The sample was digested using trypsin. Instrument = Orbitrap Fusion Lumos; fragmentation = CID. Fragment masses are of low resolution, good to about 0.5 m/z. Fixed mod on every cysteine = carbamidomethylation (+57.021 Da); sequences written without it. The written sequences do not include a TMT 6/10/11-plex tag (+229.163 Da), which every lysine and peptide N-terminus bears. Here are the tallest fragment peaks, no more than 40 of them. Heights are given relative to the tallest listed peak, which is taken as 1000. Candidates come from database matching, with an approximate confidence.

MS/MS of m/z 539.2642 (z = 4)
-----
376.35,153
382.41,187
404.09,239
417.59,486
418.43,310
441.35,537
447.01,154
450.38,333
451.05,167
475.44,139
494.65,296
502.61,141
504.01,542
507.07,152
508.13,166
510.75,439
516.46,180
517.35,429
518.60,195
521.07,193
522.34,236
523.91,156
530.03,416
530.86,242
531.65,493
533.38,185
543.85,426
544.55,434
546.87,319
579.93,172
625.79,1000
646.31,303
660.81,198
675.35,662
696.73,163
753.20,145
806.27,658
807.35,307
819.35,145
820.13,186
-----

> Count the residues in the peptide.
It has 16 residues.

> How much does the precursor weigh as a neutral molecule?
The value is 2153.028 Da, the product of (m/z − 1.00728) and 4.

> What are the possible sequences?
  VAPEHEGHYVCEVQDR (confidence 0.90)

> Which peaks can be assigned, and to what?
625.79 b9(2+) | 675.35 b10(2+) | 806.27 y6 | 417.59 b9(3+) | 517.35 y4 | 543.85 b8(2+) | 450.38 b10(3+) | 546.87 b12(3+) | 807.35 y6 M+1 | 646.31 y5 | 382.41 b5(2+) or b2-18 | 696.73 y11(2+) | 447.01 b6(2+) | 819.35 b12(2+) | 475.44 b7(2+)

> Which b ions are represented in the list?
b6, b7, b8, b9, b10 and b12.